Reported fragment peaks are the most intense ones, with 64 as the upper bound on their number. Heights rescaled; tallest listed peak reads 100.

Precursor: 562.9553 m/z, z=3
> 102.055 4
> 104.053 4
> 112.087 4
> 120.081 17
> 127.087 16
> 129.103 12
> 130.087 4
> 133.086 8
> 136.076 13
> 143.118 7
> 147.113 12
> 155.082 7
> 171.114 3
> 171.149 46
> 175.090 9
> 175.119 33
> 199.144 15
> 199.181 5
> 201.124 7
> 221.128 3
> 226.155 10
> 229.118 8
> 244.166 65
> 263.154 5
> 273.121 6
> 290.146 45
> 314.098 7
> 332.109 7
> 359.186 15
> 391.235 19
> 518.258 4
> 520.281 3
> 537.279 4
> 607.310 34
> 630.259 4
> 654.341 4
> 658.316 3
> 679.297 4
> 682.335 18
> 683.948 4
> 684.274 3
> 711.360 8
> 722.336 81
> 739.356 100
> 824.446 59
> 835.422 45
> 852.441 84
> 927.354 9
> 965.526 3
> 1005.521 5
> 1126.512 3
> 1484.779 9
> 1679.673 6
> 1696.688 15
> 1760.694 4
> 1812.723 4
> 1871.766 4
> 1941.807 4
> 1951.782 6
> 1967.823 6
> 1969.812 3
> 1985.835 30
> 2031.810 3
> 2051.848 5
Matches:
* AMRPPEGLLDSEFPK 99%
Modified residues: none
Calculated mass: 1685.8447 Da
Bond coverage: 11 of 14
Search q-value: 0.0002
Protein: Uncharacterized protein (Tb03.28C22.990, Q57W98)
Taxon: Trypanosoma brucei
Measured neutral mass: 1685.844 Da
Peak annotations: y1 +K at 147.113 | y2 +P at 244.166 | y3 +F at 391.235 | y4 +E at 520.281 | y5 +S at 607.310 | y6 +D at 722.336 | y7 +L at 835.422 | y9 +GL at 1005.521 | y13 at 1484.779 | b3 +AMR at 359.186 | b6 +PPE at 682.335 | b7 +G at 739.356 | b8 +L at 852.441 | b9 +L at 965.526 | y1-H2O at 129.103 | y1-NH3 at 130.087 | y2-H2O at 226.155 | a2 at 175.090 | a6 at 654.341 | a7 at 711.360 | a8 at 824.446 | GL-CO internal at 143.118 | GL internal at 171.114 | LD-CO internal at 201.124 | LD internal at 229.118 | DSE-H2O internal at 314.098 | DSE internal at 332.109 | E immonium at 102.055 | M immonium at 104.053 | R-NH3 immonium at 112.087 | F immonium at 120.081

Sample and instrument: The sample originates from Trypanosoma brucei. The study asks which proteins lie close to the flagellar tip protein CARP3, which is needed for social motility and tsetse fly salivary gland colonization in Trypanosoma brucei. Conditions of this sample: material: cells; time: bloodstream form. Peptides were generated by digestion with trypsin. Spectra were acquired on Q Exactive. These are deconvoluted peaks, so an ion of higher charge, the precursor included, can appear at its 1+ m/z.